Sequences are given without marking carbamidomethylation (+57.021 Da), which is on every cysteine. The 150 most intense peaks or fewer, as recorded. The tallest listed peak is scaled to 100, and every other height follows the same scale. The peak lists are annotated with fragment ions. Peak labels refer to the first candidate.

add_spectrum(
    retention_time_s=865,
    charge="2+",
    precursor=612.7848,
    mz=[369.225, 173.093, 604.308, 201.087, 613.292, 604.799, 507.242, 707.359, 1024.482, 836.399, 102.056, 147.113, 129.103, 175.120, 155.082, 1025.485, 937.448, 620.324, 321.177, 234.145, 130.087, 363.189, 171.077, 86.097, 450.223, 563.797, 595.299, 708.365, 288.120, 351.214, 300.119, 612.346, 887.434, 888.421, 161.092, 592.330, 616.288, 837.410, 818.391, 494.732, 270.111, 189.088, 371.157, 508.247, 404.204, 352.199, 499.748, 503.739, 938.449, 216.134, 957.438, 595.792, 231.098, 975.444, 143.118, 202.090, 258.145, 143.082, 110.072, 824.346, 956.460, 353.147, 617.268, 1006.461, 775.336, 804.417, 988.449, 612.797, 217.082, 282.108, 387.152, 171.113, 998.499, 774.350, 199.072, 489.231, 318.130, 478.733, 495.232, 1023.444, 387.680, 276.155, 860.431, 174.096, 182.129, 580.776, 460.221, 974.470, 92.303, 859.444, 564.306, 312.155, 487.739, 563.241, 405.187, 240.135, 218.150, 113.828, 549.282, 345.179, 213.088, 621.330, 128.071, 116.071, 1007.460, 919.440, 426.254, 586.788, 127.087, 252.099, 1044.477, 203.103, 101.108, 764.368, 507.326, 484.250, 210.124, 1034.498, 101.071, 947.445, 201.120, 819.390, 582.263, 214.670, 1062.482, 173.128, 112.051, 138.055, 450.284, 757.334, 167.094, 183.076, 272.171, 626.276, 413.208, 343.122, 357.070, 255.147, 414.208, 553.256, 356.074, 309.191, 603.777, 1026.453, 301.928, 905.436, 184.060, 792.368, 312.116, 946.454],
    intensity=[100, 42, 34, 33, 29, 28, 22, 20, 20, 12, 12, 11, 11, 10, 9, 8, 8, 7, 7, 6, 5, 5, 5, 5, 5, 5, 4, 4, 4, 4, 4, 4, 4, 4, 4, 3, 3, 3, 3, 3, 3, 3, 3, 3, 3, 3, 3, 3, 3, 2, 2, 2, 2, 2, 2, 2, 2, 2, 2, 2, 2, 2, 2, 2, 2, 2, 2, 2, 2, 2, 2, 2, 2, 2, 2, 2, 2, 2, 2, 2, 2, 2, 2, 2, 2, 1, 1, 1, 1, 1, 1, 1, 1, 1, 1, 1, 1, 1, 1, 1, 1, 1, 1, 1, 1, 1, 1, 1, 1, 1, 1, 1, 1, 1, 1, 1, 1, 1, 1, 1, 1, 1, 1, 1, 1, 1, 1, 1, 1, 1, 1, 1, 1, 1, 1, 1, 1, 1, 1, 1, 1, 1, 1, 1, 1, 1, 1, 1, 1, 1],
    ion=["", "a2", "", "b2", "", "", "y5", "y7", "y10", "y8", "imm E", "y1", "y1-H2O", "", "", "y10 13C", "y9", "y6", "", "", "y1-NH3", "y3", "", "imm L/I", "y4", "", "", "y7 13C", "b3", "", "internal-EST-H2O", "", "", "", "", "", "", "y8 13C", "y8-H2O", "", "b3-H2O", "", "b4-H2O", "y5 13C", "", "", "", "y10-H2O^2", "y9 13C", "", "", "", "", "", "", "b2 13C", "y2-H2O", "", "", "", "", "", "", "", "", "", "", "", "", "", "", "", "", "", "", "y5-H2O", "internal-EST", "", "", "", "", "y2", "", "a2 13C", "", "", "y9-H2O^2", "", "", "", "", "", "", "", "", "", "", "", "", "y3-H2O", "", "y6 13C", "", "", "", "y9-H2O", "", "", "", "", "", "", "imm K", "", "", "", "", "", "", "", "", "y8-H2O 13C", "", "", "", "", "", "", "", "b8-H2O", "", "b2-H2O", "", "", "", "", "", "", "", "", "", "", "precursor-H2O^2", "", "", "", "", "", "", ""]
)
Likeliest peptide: AESTESIGSSEK - high, 99%
PTMs: none; Formula: C48H81N13O24; Precursor error: +2.7 ppm; Matched intensity: 42%; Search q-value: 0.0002; From protein: Regulator of nonsense transcripts 3B (UPF3B, Q9BZI7); Location: 407-418; Protein's organism: Homo sapiens; Observed mass: 1223.555 Da; Residues the ladder does not order: A1-E2

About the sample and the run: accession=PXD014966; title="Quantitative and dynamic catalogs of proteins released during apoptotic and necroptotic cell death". Sample organism: Homo sapiens. Recorded for this sample: time: 1 h; method: label-free. Proteins were cut into peptides with trypsin. How were the ions fragmented? By HCD.